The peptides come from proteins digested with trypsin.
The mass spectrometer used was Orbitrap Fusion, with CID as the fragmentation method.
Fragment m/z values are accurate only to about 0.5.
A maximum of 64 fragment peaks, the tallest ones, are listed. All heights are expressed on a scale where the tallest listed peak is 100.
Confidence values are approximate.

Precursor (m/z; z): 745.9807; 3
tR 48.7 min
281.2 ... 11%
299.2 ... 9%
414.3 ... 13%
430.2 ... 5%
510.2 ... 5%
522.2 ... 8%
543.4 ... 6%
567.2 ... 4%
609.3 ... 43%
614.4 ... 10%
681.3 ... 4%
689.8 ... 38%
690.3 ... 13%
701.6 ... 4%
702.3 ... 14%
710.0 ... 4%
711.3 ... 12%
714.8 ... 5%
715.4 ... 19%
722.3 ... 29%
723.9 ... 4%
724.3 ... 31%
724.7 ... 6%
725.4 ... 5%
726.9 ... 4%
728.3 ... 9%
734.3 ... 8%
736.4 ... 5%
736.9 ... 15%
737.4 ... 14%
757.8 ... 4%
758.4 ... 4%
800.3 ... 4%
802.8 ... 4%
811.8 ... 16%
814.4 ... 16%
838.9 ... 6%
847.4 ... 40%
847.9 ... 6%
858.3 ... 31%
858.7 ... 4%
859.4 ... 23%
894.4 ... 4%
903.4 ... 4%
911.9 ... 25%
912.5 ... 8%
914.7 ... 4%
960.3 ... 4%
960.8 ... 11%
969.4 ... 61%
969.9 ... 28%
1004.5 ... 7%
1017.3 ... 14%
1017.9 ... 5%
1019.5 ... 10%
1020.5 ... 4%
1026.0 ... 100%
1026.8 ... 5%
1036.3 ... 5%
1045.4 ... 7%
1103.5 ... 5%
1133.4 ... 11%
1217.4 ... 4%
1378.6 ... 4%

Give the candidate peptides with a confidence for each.
GKLDEAEDNMNC[Carbamidomethyl]HLSNC[Carbamidomethyl]TK - firm, 99%

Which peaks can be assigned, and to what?
b3-H2O 281.2
b3 299.2
b4 414.3
y8^2 510.2
y4 522.2
y9^2 567.2
y5 609.3
b6 614.4
y11^2 or b12^2 689.8
a7 715.4
y6 722.3
b13^2 757.8
y13-H2O^2 802.8
y13^2 811.8
b14^2 814.4
y14^2 847.4
b8 858.3
y7 859.4
y15^2 911.9
y16-NH3^2 or y16-H2O^2 960.8
y16^2 969.4
y8 1019.5
y8 iso1 1020.5
y17^2 1026.0
b18^2 1045.4
b10 1103.5
y9 1133.4
b11 1217.4
y11 1378.6

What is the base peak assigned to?
The identity of the m/z 1026.0 peak is y17^2: the last 17 residues (LDEAEDNMNCHLSNCTK), charge 2+.

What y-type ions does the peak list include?
y4, y5, y6, y7, y8, y9, y11, y13, y14, y15, y16 and y17.

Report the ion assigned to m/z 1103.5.
The signal at m/z 1103.5 corresponds to b10, namely the first 10 residues (GKLDEAEDNM), charge 1+.